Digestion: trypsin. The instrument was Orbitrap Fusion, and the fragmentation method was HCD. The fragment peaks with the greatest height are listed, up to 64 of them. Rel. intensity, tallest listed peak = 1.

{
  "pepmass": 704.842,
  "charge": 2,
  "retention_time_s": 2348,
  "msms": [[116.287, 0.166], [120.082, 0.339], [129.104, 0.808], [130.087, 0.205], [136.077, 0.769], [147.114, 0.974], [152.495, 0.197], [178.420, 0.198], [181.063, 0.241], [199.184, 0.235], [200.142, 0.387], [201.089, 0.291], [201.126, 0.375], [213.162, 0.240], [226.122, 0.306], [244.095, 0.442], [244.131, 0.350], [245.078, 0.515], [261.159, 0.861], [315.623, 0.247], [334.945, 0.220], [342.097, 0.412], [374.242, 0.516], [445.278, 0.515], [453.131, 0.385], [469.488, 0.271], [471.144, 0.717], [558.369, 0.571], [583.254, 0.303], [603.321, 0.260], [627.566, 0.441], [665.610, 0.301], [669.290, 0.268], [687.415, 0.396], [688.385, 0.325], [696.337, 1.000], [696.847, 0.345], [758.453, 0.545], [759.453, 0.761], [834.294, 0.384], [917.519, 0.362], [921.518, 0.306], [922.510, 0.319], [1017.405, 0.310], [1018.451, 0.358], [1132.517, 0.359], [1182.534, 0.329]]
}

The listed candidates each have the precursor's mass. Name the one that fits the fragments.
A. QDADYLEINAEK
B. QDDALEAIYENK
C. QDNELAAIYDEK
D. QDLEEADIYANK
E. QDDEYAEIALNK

Answer: E (QDDEYAEIALNK). b and y ions matched in the spectrum: 2 for A, 3 for B, 2 for C, 3 for D and 9 for E.

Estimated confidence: very high
Explained peaks: 147.114 = y_1 | 261.159 = y_2 | 374.242 = y_3 | 445.278 = y_4 | 558.369 = y_5 | 687.415 = y_6 | 758.453 = y_7 | 921.518 = y_8 | 244.095 = b_2 | 129.104 = y_1-H2O | 130.087 = y_1-NH3 | 244.131 = y_2-NH3 | 342.097 = b_3-NH3 | 471.144 = b_4-NH3 | 834.294 = b_7-NH3 | 1017.405 = b_9-H2O | 696.337 = precursor-NH3++ | 201.089 = internal AE | 245.078 = internal DE | 136.077 = Y immonium